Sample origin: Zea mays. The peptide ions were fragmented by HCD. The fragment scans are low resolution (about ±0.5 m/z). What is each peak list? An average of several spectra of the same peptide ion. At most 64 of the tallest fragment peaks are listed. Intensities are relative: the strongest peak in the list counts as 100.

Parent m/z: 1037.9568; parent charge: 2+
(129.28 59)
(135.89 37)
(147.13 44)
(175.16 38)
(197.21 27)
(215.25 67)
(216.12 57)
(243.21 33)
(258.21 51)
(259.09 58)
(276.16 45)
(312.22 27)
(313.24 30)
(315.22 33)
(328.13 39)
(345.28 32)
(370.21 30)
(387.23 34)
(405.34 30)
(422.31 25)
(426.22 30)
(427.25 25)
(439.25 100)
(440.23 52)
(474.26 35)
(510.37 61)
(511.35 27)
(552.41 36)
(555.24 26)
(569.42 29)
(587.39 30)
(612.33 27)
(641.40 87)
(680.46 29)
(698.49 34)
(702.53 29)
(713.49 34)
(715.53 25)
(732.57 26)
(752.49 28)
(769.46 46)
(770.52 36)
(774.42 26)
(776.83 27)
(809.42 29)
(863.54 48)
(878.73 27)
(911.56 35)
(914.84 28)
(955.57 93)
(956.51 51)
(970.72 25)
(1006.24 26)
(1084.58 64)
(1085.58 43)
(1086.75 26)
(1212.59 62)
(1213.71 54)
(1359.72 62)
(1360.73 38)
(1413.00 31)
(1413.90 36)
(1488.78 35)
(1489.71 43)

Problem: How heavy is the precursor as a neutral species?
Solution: Evaluating 2 × (m/z − 1.00728) gives 2073.899 Da.

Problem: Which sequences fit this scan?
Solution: ELSQEEFQEWQMAYEK [99%]

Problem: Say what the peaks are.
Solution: 439.25 (y3), 955.57 (y7), 641.40 (y5), 215.25 (a2), 1084.58 (y8), 1359.72 (y10), 1212.59 (y9), 510.37 (y4), 129.28 (y1-H2O), 1213.71 (y9 isotope), 956.51 (y7 isotope), 863.54 (b7), 769.46 (y6), 276.16 (y2), 147.13 (y1), 1085.58 (y8 isotope), 1360.73 (y10 isotope), 1488.78 (y11), 698.49 (b6-H2O), 243.21 (b2), 587.39 (b5), 809.42 (y12++), 680.46 (y10++), 569.42 (b5-H2O), 752.49 (y6-NH3), 312.22 (b3-H2O), 511.35 (y4 isotope), 422.31 (y3-NH3)

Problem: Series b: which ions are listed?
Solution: b2, b5 and b7.